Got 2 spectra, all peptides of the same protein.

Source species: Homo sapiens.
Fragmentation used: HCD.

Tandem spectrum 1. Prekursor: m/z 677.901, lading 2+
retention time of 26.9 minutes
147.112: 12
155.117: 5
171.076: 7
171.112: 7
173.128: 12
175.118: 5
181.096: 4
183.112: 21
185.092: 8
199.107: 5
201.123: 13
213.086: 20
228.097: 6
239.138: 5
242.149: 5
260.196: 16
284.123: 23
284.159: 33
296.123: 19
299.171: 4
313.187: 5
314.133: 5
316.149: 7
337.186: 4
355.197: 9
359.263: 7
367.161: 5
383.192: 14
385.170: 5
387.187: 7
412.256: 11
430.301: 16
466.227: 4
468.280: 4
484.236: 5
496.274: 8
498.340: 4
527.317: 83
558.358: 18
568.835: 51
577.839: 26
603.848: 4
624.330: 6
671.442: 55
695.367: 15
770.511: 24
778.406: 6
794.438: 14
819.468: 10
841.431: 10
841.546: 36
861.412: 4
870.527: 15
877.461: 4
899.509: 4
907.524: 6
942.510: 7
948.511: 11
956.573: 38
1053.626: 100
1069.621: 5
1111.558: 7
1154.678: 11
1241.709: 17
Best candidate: ISTPDAVLQAVIK
Probability correct: 99%
Other possibilities: none in contention
Peak assignments:
147.112: 12 "y1"
155.117: 5 "unknown"
171.076: 7 "unknown"
171.112: 7 "int(AV)"
173.128: 12 "a2"
175.118: 5 "unknown"
181.096: 4 "int(TP-H2O)"
183.112: 21 "b2-H2O"
185.092: 8 "int(PD-CO)"
199.107: 5 "int(TP)"
201.123: 13 "b2"
213.086: 20 "int(PD)"
228.097: 6 "unknown"
239.138: 5 "unknown"
242.149: 5 "int(LQ)"
260.196: 16 "y2"
284.123: 23 "int(PDA)"
284.159: 33 "b3-H2O"
296.123: 19 "int(TPD-H2O)"
299.171: 4 "int(QAV)"
313.187: 5 "int(LQA)"
314.133: 5 "int(TPD)"
316.149: 7 "unknown"
337.186: 4 "unknown"
355.197: 9 "unknown"
359.263: 7 "y3"
367.161: 5 "unknown"
383.192: 14 "int(PDAV)"
385.170: 5 "int(TPDA)"
387.187: 7 "unknown"
412.256: 11 "int(AVLQ)"
430.301: 16 "y4"
466.227: 4 "unknown"
468.280: 4 "unknown"
484.236: 5 "unknown"
496.274: 8 "int(PDAVL)"
498.340: 4 "unknown"
527.317: 83 "y10 2+"
558.358: 18 "y5"
568.835: 51 "y11-H2O 2+"
577.839: 26 "y11 2+"
603.848: 4 "unknown"
624.330: 6 "int(PDAVLQ)"
671.442: 55 "y6"
695.367: 15 "unknown"
770.511: 24 "y7"
778.406: 6 "unknown"
794.438: 14 "unknown"
819.468: 10 "unknown"
841.431: 10 "unknown"
841.546: 36 "y8"
861.412: 4 "unknown"
870.527: 15 "unknown"
877.461: 4 "unknown"
899.509: 4 "unknown"
907.524: 6 "unknown"
942.510: 7 "unknown"
948.511: 11 "unknown"
956.573: 38 "y9"
1053.626: 100 "y10"
1069.621: 5 "unknown"
1111.558: 7 "unknown"
1154.678: 11 "y11"
1241.709: 17 "y12"

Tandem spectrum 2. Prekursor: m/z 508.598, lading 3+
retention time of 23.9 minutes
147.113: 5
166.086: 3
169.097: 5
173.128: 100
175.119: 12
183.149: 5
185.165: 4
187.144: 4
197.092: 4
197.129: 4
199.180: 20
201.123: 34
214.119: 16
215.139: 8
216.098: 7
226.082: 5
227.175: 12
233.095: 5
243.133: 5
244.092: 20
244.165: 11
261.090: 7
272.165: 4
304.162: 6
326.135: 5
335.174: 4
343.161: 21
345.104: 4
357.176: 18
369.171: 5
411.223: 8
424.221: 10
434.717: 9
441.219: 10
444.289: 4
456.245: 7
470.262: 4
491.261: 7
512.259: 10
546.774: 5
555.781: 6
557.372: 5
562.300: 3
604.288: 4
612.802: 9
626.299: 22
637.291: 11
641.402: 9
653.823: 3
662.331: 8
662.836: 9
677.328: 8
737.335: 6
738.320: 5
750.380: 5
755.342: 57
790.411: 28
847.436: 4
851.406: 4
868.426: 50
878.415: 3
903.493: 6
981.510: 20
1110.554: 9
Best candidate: SIVNELIENAHER
Probability correct: 99%
Other possibilities: none in contention
Peak assignments:
147.113: 5 "unknown"
166.086: 3 "unknown"
169.097: 5 "unknown"
173.128: 100 "a2"
175.119: 12 "y1"
183.149: 5 "unknown"
185.165: 4 "unknown"
187.144: 4 "unknown"
197.092: 4 "unknown"
197.129: 4 "unknown"
199.180: 20 "unknown"
201.123: 34 "b2"
214.119: 16 "int(VN)"
215.139: 8 "int(EL-CO)"
216.098: 7 "int(NE-CO)"
226.082: 5 "int(NE-H2O)"
227.175: 12 "unknown"
233.095: 5 "unknown"
243.133: 5 "int(EL)"
244.092: 20 "int(NE)"
244.165: 11 "unknown"
261.090: 7 "unknown"
272.165: 4 "unknown"
304.162: 6 "y2"
326.135: 5 "unknown"
335.174: 4 "unknown"
343.161: 21 "int(VNE)"
345.104: 4 "unknown"
357.176: 18 "int(NEL)"
369.171: 5 "y6-H2O 2+"
411.223: 8 "unknown"
424.221: 10 "unknown"
434.717: 9 "y7 2+"
441.219: 10 "y3"
444.289: 4 "unknown"
456.245: 7 "int(IVNE)"
470.262: 4 "int(NELI)"
491.261: 7 "y8 2+"
512.259: 10 "y4"
546.774: 5 "y9-H2O 2+"
555.781: 6 "y9 2+"
557.372: 5 "unknown"
562.300: 3 "unknown"
604.288: 4 "y10-NH3 2+"
612.802: 9 "y10 2+"
626.299: 22 "y5"
637.291: 11 "unknown"
641.402: 9 "unknown"
653.823: 3 "y11-NH3 2+"
662.331: 8 "y11 2+"
662.836: 9 "y11 2+ isotope"
677.328: 8 "unknown"
737.335: 6 "y6-H2O"
738.320: 5 "y6-NH3"
750.380: 5 "unknown"
755.342: 57 "y6"
790.411: 28 "unknown"
847.436: 4 "unknown"
851.406: 4 "y7-NH3"
868.426: 50 "y7"
878.415: 3 "unknown"
903.493: 6 "unknown"
981.510: 20 "y8"
1110.554: 9 "y9"
Likely co-fragmented peptide: LLLDQVGMK (2+, m/z 508.79): 147.11 [y1]; 227.18 [b2]; 335.17 [y3]; 562.30 [y5]; 677.33 [y6]; 790.41 [y7]; 903.49 [y8]

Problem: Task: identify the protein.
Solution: E3 ubiquitin-protein ligase NRDP1 (RNF41, Q9H4P4).

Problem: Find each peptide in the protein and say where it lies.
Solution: ISTPDAVLQAVIK (218-230), SIVNELIENAHER (241-253).

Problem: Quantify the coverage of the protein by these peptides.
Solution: They account for 26 of the protein's 317 residues (8%).